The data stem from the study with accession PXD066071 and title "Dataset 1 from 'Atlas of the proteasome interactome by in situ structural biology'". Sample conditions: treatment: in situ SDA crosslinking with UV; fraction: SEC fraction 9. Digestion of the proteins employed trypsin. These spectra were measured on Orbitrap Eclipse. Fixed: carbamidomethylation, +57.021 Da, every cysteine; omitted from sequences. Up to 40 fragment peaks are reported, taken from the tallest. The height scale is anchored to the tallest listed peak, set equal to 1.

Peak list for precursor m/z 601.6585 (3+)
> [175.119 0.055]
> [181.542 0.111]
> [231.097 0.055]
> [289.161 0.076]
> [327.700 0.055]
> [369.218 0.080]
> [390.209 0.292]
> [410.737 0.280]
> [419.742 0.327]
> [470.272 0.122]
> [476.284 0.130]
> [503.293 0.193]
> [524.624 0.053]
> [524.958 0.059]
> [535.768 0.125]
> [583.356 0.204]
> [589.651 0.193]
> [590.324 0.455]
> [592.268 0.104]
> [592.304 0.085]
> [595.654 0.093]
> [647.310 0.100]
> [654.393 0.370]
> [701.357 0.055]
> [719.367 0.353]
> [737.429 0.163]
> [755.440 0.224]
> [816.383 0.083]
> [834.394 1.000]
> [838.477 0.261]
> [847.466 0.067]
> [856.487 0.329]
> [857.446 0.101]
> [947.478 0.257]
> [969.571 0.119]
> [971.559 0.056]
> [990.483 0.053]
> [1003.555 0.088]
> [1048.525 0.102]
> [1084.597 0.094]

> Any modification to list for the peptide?
Modifications to report: none.

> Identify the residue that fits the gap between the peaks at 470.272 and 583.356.
The peaks are 113.084 apart, matching leucine or isoleucine (L/I) with residue mass 113.084.

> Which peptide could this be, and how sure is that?
RAIELATTLDESLTNR
Est. probability: 0.99
Competing matches: none

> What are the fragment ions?
| m/z | ion |
|---|---|
| 175.119 | y(1) |
| 289.161 | y(2) |
| 327.700 | b(6)++ |
| 369.218 | b(7)-H2O++ |
| 390.209 | y(3) |
| 419.742 | b(8)-H2O++ |
| 470.272 | b(4) |
| 476.284 | b(9)-H2O++ |
| 503.293 | y(4) |
| 583.356 | b(5) |
| 590.324 | y(5) |
| 595.654 | precursor-H2O+++ |
| 654.393 | b(6) |
| 701.357 | y(6)-H2O |
| 719.367 | y(6) |
| 737.429 | b(7)-H2O |
| 755.440 | b(7) |
| 816.383 | y(7)-H2O |
| 834.394 | y(7) |
| 838.477 | b(8)-H2O |
| 856.487 | b(8) |
| 947.478 | y(8) |
| 969.571 | b(9) |
| 1048.525 | y(9) |
| 1084.597 | b(10) |

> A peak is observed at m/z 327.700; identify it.
Identity of m/z 327.700: b(6)++ - the first 6 residues (RAIELA), charge 2+.

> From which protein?
N-alpha-acetyltransferase 15, NatA auxiliary subunit (NAA15, Q9BXJ9), residues 782 to 797.